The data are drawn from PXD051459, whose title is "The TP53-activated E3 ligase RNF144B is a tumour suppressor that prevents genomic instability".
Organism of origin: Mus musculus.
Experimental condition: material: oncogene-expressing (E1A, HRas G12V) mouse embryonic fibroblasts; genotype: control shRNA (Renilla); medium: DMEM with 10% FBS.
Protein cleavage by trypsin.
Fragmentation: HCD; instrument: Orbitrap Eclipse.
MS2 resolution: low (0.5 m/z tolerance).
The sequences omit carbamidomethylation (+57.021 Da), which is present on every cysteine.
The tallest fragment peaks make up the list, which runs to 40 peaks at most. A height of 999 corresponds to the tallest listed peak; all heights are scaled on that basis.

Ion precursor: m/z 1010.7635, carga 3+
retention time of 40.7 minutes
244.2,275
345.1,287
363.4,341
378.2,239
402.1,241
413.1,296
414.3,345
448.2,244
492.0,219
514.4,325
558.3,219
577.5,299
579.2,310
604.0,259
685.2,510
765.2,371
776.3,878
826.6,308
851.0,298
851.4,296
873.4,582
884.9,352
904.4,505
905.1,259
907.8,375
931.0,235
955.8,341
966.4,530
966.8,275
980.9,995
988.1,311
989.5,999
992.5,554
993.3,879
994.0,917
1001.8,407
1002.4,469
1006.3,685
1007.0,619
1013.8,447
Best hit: CSDLDQSNVTEETPEGEEHPVADTENK
Probability: 0.60
Not ruled out: something else - 0.40
Precursor neutral mass: 3029.269 Da
Ion assignments:
244.2,275 (y2-NH3)
345.1,287 (b3-H2O)
363.4,341 (unassigned)
378.2,239 (unassigned)
402.1,241 (unassigned)
413.1,296 (unassigned)
414.3,345 (unassigned)
448.2,244 (a4)
492.0,219 (unassigned)
514.4,325 (unassigned)
558.3,219 (unassigned)
577.5,299 (unassigned)
579.2,310 (unassigned)
604.0,259 (unassigned)
685.2,510 (unassigned)
765.2,371 (unassigned)
776.3,878 (y7)
826.6,308 (y15^2)
851.0,298 (unassigned)
851.4,296 (unassigned)
873.4,582 (y8)
884.9,352 (unassigned)
904.4,505 (unassigned)
905.1,259 (unassigned)
907.8,375 (unassigned)
931.0,235 (unassigned)
955.8,341 (y17^2)
966.4,530 (unassigned)
966.8,275 (unassigned)
980.9,995 (unassigned)
988.1,311 (unassigned)
989.5,999 (unassigned)
992.5,554 (unassigned)
993.3,879 (unassigned)
994.0,917 (unassigned)
1001.8,407 (unassigned)
1002.4,469 (unassigned)
1006.3,685 (y18^2)
1007.0,619 (unassigned)
1013.8,447 (unassigned)